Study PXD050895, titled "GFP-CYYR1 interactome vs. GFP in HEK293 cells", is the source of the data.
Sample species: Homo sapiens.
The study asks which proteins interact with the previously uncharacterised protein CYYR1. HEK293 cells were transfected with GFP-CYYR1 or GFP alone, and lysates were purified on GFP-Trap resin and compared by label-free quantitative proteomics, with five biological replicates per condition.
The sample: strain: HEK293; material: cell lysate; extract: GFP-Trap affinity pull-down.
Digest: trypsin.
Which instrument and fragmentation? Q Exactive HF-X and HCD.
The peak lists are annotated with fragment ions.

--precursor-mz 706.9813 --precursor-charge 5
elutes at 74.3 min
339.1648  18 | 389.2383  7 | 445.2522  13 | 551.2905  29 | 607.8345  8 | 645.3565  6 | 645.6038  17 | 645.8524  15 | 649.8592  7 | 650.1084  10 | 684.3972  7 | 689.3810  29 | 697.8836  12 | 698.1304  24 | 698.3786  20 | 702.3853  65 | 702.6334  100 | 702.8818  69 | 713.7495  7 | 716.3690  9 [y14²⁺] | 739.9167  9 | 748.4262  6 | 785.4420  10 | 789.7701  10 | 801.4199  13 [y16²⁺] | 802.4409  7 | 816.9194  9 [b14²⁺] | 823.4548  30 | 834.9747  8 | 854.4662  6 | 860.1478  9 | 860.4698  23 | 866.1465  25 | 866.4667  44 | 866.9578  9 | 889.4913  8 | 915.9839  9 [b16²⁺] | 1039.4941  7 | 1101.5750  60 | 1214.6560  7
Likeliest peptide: DQKLPHLERITEGDVVVGIASSGLHSNGFSLVR
Probability: 60%
Other possibilities: none close